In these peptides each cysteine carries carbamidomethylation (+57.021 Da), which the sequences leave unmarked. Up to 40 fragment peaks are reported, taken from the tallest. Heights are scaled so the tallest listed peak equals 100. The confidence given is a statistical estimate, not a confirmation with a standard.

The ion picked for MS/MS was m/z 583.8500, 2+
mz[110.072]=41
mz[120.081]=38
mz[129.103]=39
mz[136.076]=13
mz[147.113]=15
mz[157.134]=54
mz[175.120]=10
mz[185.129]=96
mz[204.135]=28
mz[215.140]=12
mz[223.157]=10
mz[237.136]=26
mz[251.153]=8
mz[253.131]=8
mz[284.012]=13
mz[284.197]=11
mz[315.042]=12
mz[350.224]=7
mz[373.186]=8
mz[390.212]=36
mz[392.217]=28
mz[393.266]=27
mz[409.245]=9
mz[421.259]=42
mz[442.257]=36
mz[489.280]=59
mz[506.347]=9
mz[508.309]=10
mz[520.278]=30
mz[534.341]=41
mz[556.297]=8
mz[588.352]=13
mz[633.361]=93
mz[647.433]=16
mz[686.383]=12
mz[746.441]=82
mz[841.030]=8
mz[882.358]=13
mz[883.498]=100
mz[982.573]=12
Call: ALVHILQSTGK (confidence 0.99)
PTMs: none; Molecular formula: C52H91N15O15; Theoretical neutral mass: 1165.6819 Da; Intensity explained: 72%; Order not shown by the fragments: A1-L2, S8-T9
Labelled peaks: y1 = 147.113 | y2 = 204.135 | y4 = 392.217 | y5 = 520.278 | y6 = 633.361 | y7 = 746.441 | y8 = 883.498 | y8²⁺ = 442.257 | y9 = 982.573 | b2 = 185.129 | b3 = 284.197 | b4 = 421.259 | b5 = 534.341 | b6 = 647.433 | y1-H2O = 129.103 | a2 = 157.134 | a5 = 506.347 | internal HI-CO = 223.157 | internal VH = 237.136 | internal HI = 251.153 | immonium H = 110.072

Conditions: The sample was sourced from Homo sapiens. Fragmentation used: HCD.